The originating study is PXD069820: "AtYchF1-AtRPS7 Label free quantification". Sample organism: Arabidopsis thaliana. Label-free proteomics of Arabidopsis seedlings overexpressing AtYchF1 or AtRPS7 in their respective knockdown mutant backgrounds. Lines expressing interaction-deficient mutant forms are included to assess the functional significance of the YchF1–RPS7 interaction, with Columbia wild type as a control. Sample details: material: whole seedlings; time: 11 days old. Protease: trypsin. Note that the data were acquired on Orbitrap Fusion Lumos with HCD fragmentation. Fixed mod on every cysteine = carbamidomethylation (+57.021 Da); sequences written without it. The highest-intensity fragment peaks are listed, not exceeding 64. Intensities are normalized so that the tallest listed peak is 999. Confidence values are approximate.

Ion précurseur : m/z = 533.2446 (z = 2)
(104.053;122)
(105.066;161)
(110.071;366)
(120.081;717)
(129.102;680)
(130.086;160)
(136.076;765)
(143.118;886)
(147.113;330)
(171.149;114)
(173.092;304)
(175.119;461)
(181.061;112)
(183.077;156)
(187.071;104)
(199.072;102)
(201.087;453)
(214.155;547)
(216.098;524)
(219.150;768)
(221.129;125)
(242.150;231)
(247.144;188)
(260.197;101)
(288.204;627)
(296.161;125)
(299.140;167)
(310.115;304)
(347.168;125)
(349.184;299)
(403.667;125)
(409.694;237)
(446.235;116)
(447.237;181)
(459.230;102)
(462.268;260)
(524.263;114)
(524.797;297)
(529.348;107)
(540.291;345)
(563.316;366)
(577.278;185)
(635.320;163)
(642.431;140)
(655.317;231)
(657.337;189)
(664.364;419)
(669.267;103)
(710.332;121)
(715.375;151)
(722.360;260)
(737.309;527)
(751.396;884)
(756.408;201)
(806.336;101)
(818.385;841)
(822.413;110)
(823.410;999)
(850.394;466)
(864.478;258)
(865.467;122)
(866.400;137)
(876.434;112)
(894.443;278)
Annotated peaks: M immonium = 104.053; y1 = 175.119; b2-17 = 199.072; b2 = 216.098; y3 = 347.168; y4 = 446.235; y5 = 577.278; y6 = 737.309; y7 = 850.394
Top hit: SQICMVGDR, fairly confident, 90%
Mods: only the fixed ones; Elemental formula: C41H72N14O15S2; Calculated monoisotopic mass: 1064.4743 Da; Share of listed intensity explained: 14%; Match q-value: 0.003